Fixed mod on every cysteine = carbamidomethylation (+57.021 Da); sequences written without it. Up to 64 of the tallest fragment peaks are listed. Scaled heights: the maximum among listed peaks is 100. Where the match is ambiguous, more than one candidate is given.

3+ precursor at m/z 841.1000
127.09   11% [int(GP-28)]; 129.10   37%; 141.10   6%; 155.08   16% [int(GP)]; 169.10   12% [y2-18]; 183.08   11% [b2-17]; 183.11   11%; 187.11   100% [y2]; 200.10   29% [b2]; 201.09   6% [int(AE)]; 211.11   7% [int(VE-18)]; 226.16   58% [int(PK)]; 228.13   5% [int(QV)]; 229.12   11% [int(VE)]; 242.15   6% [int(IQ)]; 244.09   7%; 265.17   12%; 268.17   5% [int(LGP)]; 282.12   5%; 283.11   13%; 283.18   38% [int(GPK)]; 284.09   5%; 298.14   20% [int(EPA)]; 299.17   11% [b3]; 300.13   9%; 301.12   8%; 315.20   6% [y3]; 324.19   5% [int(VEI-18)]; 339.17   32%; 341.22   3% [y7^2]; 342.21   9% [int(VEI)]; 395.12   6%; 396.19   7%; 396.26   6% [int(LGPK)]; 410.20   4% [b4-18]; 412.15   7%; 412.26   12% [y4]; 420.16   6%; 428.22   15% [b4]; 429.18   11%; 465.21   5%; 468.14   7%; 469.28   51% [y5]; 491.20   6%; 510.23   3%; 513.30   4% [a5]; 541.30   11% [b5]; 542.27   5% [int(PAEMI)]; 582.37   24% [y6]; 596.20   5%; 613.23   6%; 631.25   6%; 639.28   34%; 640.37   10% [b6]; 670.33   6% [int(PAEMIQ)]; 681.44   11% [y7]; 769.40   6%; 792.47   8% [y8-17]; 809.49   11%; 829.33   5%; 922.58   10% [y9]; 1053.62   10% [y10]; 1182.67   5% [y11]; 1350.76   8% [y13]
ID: AQVEIVTDGEEPAEMIQVLGPKPA 99%
Precursor error: +0.0 ppm | Share of listed intensity explained: 67% | Taxon: Homo sapiens

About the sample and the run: Sample: Homo sapiens. The method of fragmentation was HCD.